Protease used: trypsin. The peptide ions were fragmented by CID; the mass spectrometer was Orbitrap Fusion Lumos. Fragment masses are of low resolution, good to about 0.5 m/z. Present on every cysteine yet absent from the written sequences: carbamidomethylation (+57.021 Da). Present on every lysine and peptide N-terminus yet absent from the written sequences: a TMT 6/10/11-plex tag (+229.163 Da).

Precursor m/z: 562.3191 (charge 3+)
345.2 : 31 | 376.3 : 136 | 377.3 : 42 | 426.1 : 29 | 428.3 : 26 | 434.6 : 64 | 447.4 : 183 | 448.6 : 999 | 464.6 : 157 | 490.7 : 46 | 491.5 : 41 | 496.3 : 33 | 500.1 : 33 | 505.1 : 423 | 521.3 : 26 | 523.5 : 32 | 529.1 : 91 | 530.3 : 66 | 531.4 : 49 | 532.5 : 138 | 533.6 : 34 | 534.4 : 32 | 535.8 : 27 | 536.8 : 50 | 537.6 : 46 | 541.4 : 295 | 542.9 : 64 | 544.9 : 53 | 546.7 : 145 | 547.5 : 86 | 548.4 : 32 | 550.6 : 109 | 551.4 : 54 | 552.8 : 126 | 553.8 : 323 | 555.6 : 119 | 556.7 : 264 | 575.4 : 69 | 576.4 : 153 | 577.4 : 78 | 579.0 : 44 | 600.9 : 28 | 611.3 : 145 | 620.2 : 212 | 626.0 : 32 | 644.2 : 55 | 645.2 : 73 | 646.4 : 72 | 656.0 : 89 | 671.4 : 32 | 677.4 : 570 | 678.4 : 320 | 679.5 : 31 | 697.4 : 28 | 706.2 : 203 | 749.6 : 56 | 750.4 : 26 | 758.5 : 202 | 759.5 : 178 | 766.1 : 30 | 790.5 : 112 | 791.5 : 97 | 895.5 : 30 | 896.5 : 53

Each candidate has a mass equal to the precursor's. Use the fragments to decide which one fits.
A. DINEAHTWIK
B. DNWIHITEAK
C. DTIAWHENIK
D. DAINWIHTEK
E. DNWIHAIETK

B

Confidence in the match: very strong, 99%
Fragment ions: 376.3 = y1; 447.4 = y2; 576.4 = y3; 677.4 = y4; 790.5 = y5; 464.6 = y6²⁺; 345.2 = b1; 758.5 = b4; 895.5 = b5; 448.6 = b5²⁺; 505.1 = b6²⁺; 555.6 = b7²⁺; 620.2 = b8²⁺; 556.7 = precursor-H2O³⁺; 377.3 = y1 M+1; 577.4 = y3 M+1; 678.4 = y4 M+1